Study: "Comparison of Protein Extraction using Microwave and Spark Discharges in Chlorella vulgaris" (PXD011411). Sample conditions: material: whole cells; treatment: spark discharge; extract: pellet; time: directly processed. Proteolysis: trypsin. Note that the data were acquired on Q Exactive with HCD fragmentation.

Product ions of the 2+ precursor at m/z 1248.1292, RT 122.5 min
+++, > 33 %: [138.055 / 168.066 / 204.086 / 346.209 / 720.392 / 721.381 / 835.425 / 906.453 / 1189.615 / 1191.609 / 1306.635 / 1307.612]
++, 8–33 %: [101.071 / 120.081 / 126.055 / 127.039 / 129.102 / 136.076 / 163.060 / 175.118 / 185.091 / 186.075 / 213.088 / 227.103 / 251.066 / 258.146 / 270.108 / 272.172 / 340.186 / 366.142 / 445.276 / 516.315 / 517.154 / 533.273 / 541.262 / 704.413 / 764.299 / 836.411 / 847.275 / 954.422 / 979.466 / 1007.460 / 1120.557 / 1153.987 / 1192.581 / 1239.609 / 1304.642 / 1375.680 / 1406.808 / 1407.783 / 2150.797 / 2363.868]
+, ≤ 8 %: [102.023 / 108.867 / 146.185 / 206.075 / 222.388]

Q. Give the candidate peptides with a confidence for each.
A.
#1 SPLENLSEHLADPSVAN[Deamidated]GFAVAQK 95%

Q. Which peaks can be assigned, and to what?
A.
346.209 y_3
445.276 y_4
516.315 y_5
720.392 y_7
835.425 y_8
906.453 y_9
1189.615 y_12
1304.642 y_13
1375.680 y_14
185.091 b_2
541.262 b_5
1007.460 b_9
1120.557 b_10
1191.609 b_11
1306.635 b_12
129.102 y_1-H2O
258.146 y_2-NH3
1239.609 precursor-NH3++
213.088 int. DP
340.186 int. PLE
101.071 Imm-Q
120.081 Imm-F

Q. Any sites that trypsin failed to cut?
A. Zero missed sites.